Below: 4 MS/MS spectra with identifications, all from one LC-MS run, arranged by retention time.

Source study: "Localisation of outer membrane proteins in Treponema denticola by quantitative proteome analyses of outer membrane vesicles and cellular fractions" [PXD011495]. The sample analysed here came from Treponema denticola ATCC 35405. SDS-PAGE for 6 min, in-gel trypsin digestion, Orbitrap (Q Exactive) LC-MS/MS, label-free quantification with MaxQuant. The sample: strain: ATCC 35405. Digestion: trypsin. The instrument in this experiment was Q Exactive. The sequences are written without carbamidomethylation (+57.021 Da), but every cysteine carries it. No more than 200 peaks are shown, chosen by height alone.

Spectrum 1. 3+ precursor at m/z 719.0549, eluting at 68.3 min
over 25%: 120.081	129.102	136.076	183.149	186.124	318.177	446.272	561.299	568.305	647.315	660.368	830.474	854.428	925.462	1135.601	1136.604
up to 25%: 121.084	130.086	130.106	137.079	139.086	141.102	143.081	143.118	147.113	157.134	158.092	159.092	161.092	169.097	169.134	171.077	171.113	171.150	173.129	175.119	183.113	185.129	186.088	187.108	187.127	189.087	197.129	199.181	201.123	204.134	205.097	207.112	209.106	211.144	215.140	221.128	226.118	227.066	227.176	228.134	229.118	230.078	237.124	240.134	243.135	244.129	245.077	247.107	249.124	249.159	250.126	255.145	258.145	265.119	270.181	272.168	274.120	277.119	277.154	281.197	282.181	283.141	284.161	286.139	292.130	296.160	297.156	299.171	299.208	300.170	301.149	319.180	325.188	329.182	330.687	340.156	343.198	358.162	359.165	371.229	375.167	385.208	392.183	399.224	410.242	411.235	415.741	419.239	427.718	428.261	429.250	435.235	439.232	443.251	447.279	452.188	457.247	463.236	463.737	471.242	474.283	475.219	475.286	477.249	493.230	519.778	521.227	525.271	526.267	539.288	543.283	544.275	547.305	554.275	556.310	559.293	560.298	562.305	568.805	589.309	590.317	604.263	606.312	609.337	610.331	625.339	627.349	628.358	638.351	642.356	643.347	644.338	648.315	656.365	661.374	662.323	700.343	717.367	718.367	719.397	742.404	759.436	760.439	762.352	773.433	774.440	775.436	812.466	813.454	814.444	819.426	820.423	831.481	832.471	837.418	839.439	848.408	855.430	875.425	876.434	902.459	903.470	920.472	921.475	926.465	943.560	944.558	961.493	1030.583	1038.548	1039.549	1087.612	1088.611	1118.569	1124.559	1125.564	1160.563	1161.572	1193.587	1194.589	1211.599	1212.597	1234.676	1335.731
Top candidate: GKIEDLYTFGSIAVVDKNGK with an M+1 precursor [near certain, 99%]
Mods: none
Elemental formula: C97H156N24O31
Bonds covered: 17 of 19
Order taken from the database: G1-K2, E4-D5
Peak annotations:
120.081  immonium F
121.084  immonium F M+1
129.102  y1-18
130.086  y1-17
130.106  y1-18 M+1
136.076  immonium Y
137.079  immonium Y M+1
141.102  b3-18^2
143.118  int(AV-28)
147.113  y1
157.134  int(IA-28)
169.097  b2-17
171.113  int(AV)
173.129  int(SI-28)
183.113  int(SI-18)
185.129  int(IA)
186.124  b2
187.108  y2-17
187.127  b2 M+1
201.123  int(SI)
204.134  y2
205.097  int(FG)
215.140  int(IE-28)
221.128  int(TF-28)
227.066  int(ED-18)
229.118  int(DL)
237.124  int(YT-28)
240.134  int(GSI-18)
243.135  int(IE)
244.129  int(DK)
245.077  int(ED)
247.107  int(YT-18)
249.124  int(TF)
249.159  int(LY-28)
250.126  int(TF) M+1
258.145  int(GSI)
265.119  int(YT)
270.181  int(AVV)
274.120  int(FGS-18)
277.154  int(LY)
281.197  b3-18
282.181  b3-17
292.130  int(FGS)
299.208  b3
301.149  y3-17
318.177  y3
319.180  y3 M+1
329.182  int(GSIA)
330.687  y6^2
343.198  int(VDK)
358.162  int(IED)
359.165  int(IED) M+1
371.229  int(KIE)
385.208  int(AVVD)
392.183  int(DLY)
410.242  b4-18
415.741  y8^2
428.261  y4-18
429.250  y4-17
446.272  y4
447.279  y4 M+1
471.242  int(IEDL)
493.230  int(DLYT)
521.227  int(EDLY)
525.271  b5-18
543.283  b5
544.275  y5-17
554.275  b10-17^2
561.299  y5
562.305  y5 M+1
638.351  b6-18
642.356  y6-18
643.347  y6-17
656.365  b6
660.368  y6
661.374  y6 M+1
742.404  y7-17
759.436  y7
760.439  y7 M+1
812.466  y8-18
813.454  y8-17
819.426  b7
820.423  b7 M+1
830.474  y8
831.481  y8 M+1
902.459  b8-18
903.470  b8-18 M+1
920.472  b8
921.475  b8 M+1
943.560  y9
944.558  y9 M+1
1030.583  y10
1087.612  y11
1088.611  y11 M+1
1124.559  b10
1125.564  b10 M+1
1193.587  b11-18
1194.589  b11-18 M+1
1211.599  b11
1212.597  b11 M+1
1234.676  y12
1335.731  y13

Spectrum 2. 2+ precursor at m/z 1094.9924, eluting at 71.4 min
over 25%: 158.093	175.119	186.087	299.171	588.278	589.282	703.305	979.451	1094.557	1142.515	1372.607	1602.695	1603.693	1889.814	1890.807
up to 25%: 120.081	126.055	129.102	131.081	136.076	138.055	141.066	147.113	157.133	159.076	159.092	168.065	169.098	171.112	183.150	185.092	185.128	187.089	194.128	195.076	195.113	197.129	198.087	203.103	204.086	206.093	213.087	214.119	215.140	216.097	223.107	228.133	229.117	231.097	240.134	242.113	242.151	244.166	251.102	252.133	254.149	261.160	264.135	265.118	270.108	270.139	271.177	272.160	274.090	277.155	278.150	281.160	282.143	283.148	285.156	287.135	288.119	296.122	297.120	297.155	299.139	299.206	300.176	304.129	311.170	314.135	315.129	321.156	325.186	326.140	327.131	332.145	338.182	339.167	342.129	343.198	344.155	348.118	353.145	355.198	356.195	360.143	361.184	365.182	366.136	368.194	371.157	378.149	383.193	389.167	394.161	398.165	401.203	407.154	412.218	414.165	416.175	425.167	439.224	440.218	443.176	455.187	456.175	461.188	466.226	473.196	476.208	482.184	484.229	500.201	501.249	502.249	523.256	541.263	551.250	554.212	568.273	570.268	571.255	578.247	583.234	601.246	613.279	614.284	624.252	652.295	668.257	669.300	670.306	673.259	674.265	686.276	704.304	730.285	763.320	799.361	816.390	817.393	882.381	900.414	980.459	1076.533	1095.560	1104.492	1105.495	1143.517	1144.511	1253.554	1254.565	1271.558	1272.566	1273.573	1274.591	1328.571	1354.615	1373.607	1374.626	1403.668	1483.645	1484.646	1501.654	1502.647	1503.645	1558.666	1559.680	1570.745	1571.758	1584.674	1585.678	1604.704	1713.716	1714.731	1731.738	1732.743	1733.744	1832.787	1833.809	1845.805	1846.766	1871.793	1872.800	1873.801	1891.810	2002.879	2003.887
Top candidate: NAIGTETETEYYIDSYYR with an M+1 precursor [near certain, 99%]
Mods: none
Elemental formula: C97H138N22O36
Bonds covered: 15 of 17
Order taken from the database: N1-A2, E8-T9
Peak annotations:
131.081  int(GT-28)
136.076  immonium Y
141.066  int(GT-18)
157.133  int(AI-28)
158.093  a2
159.076  int(GT)
171.112  int(IG)
175.119  y1
185.128  int(AI)
186.087  b2
187.089  b2 M+1
203.103  int(TE-28)
213.087  int(TE-18)
223.107  int(SY-28)
229.117  int(ID)
231.097  int(TE)
242.151  int(AIG)
251.102  int(SY)
254.149  int(IGT-18)
270.108  int(GTE-18)
271.177  a3
272.160  int(IGT)
277.155  int(YI)
281.160  b3-18
282.143  b3-17
283.148  b3-17 M+1
288.119  int(GTE)
299.139  int(YY-28)
299.171  b3
300.176  b3 M+1
314.135  int(TET-18)
321.156  y2-17
327.131  int(YY)
332.145  int(TET)
338.182  y2
339.167  b4-17
342.129  int(ETE-18)
343.198  int(AIGT)
356.195  b4
360.143  int(ETE)
389.167  int(GTET)
394.161  int(TEY)
401.203  int(IGTE)
414.165  int(SYY)
440.218  b5-17
456.175  int(EYY)
461.188  int(TETE)
501.249  y3
502.249  y3 M+1
568.273  b6-18
570.268  y4-18
571.255  y4-17
588.278  y4
589.282  y4 M+1
670.306  b7-17
686.276  y5-17
703.305  y5
704.304  y5 M+1
816.390  y6
817.393  y6 M+1
979.451  y7
980.459  y7 M+1
1142.515  y8
1143.517  y8 M+1
1144.511  y8 M+2
1253.554  y9-18
1254.565  y9-18 M+1
1271.558  y9
1272.566  y9 M+1
1273.573  y9 M+2
1483.645  y11-18
1484.646  y11-18 M+1
1501.654  y11
1502.647  y11 M+1
1503.645  y11 M+2
1584.674  y12-18
1585.678  y12-17
1602.695  y12
1603.693  y12 M+1
1604.704  y12 M+2
1713.716  y13-18
1714.731  y13-18 M+1
1731.738  y13
1732.743  y13 M+1
1733.744  y13 M+2
1832.787  y14
1871.793  y15-18
1872.800  y15-18 M+1
1873.801  y15-18 M+2
1889.814  y15
1890.807  y15 M+1
1891.810  y15 M+2
2002.879  y16
2003.887  y16 M+1

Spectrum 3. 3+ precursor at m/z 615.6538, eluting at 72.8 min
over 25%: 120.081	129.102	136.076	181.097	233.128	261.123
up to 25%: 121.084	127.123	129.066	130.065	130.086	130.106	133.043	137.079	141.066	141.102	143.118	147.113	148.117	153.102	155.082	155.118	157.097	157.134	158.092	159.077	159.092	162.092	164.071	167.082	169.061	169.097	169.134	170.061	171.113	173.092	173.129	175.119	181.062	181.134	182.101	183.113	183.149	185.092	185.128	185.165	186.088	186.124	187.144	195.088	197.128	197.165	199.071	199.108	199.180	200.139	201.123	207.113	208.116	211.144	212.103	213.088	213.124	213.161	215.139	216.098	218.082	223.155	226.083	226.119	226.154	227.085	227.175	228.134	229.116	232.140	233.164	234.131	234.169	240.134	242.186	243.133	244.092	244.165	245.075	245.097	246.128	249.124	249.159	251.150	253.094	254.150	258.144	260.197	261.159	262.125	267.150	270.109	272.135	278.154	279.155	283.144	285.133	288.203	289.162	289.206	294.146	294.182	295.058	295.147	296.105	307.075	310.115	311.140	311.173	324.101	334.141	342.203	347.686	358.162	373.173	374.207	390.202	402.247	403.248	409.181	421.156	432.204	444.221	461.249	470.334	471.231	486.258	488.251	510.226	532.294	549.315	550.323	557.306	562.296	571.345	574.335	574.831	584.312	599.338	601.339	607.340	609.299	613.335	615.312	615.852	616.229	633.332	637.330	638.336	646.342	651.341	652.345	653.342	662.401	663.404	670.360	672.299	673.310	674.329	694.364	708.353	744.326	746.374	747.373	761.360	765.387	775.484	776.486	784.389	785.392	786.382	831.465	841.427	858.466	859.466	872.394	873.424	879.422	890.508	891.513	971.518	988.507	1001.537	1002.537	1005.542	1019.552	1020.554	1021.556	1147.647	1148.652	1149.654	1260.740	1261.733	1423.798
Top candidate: YCPYIKEDLIFINR with an M+1 precursor [near certain, 99%]
Mods: only the fixed ones
Elemental formula: C86H130N20O23S
Bonds covered: 12 of 13
Order taken from the database: Y1-C2
Peak annotations:
120.081  immonium F
121.084  immonium F M+1
133.043  immonium C(cam)
136.076  immonium Y
137.079  immonium Y M+1
158.092  y1-17
175.119  y1
272.135  y2-17
289.162  y2
296.105  a2
324.101  b2
342.203  int(DLI)
358.162  int(EDL)
373.173  int(KED)
374.207  int(PYI)
402.247  y3
403.248  y3 M+1
421.156  b3
486.258  int(IKED)
549.315  y4
550.323  y4 M+1
662.401  y5
663.404  y5 M+1
746.374  int(PYIKED)
747.373  int(PYIKED) M+1
775.484  y6
776.486  y6 M+1
890.508  y7
891.513  y7 M+1
1001.537  y8-18
1002.537  y8-18 M+1
1019.552  y8
1020.554  y8 M+1
1021.556  y8 M+2
1147.647  y9
1148.652  y9 M+1
1149.654  y9 M+2
1260.740  y10
1261.733  y10 M+1
1423.798  y11

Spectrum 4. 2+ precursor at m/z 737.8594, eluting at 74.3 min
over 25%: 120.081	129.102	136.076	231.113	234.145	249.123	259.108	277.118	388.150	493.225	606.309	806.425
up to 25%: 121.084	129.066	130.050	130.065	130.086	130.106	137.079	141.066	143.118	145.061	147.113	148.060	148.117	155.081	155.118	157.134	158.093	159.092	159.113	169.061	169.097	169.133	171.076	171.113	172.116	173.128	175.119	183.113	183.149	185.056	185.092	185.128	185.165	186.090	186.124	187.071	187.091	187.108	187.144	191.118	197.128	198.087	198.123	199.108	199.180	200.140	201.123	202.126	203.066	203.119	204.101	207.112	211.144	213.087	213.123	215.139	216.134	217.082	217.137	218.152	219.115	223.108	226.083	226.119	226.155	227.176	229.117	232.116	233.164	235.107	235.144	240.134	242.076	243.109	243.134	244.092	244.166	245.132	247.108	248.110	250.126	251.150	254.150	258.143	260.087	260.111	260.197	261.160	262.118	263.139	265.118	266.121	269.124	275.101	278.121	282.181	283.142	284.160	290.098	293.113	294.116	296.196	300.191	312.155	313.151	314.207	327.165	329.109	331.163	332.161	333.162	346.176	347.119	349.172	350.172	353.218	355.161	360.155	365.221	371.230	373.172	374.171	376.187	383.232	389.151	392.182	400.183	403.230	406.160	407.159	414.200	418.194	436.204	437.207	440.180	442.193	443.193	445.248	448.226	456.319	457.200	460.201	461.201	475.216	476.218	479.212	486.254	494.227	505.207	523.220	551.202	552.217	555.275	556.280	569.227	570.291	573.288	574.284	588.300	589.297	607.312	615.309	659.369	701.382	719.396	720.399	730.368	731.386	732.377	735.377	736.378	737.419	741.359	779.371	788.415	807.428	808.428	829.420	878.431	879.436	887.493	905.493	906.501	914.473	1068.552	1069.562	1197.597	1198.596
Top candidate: EFEYVSILGSDSK with an M+1 precursor [near certain, 99%]
Mods: none
Elemental formula: C66H100N14O24
Bonds covered: 11 of 12
Order taken from the database: E1-F2
Peak annotations:
120.081  immonium F
121.084  immonium F M+1
129.102  y1-18
130.086  y1-17
136.076  immonium Y
137.079  immonium Y M+1
143.118  int(LG-28)
145.061  int(GS)
147.113  y1
148.117  y1 M+1
159.113  int(VS-28)
169.097  int(VS-18)
171.113  int(LG)
173.128  int(SI-28)
183.113  int(SI-18)
185.056  int(SD-18)
187.108  int(VS)
199.180  int(IL-28)
201.123  int(SI)
202.126  int(SI) M+1
203.066  int(SD)
216.134  y2-18
227.176  int(IL)
234.145  y2
235.144  int(YV-28)
240.134  int(LGS-18)
242.076  int(GSD-18)
249.123  a2
250.126  a2 M+1
258.143  int(LGS)
259.108  b2-18
260.087  int(GSD)
260.111  b2-18 M+1
263.139  int(YV)
265.118  int(EY-28)
266.121  int(EY-28) M+1
275.101  int(EY-18)
277.118  b2
278.121  b2 M+1
282.181  int(VSI-18)
290.098  int(SDS)
293.113  int(EY)
294.116  int(EY) M+1
296.196  int(SIL-18)
300.191  int(VSI)
314.207  int(SIL)
331.163  y3-18
332.161  int(YVS-18)
333.162  int(YVS-18) M+1
347.119  int(GSDS)
349.172  y3
350.172  int(YVS)
371.230  int(SILG)
373.172  int(LGSD)
374.171  int(EYV-18)
388.150  b3-18
389.151  b3-18 M+1
392.182  int(EYV)
406.160  b3
407.159  b3 M+1
418.194  y4-18
436.204  y4
437.207  y4 M+1
440.180  int(FEY)
475.216  y5-18
476.218  y5-18 M+1
479.212  int(EYVS)
493.225  y5
494.227  y5 M+1
569.227  b4
588.300  y6-18
606.309  y6
607.312  y6 M+1
701.382  y7-18
719.396  y7
720.399  y7 M+1
788.415  y8-18
806.425  y8
807.428  y8 M+1
808.428  y8 M+2
905.493  y9
906.501  y9 M+1
1068.552  y10
1069.562  y10 M+1
1197.597  y11
1198.596  y11 M+1